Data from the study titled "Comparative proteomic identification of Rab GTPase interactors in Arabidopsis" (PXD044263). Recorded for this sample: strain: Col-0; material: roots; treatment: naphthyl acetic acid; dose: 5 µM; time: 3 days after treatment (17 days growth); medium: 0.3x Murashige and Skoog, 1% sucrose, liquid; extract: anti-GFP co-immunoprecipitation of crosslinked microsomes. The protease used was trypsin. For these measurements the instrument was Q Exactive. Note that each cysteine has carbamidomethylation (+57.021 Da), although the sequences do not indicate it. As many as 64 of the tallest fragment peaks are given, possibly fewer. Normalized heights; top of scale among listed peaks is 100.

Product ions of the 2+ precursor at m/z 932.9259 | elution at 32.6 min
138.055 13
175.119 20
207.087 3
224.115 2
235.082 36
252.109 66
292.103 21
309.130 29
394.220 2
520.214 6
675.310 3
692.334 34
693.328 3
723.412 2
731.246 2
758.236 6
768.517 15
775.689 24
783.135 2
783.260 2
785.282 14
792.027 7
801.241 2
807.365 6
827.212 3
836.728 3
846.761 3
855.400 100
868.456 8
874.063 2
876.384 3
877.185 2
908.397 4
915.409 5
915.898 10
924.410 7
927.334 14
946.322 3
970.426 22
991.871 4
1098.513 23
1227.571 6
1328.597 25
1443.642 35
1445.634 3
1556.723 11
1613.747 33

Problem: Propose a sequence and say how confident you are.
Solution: NHGIDTEKDYPYQER
Conf.: 99%

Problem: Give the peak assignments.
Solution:
175.12	y1
224.12	a2
235.08	b2-NH3
252.11	b2
292.10	b3-NH3
309.13	b3
520.21	b5-NH3
675.31	y5-NH3
692.33	y5
807.37	y13++
855.40	y6
924.41	precursor-NH3++
970.43	y7
1098.51	y8
1227.57	y9
1328.60	y10
1443.64	y11
1556.72	y12
1613.75	y13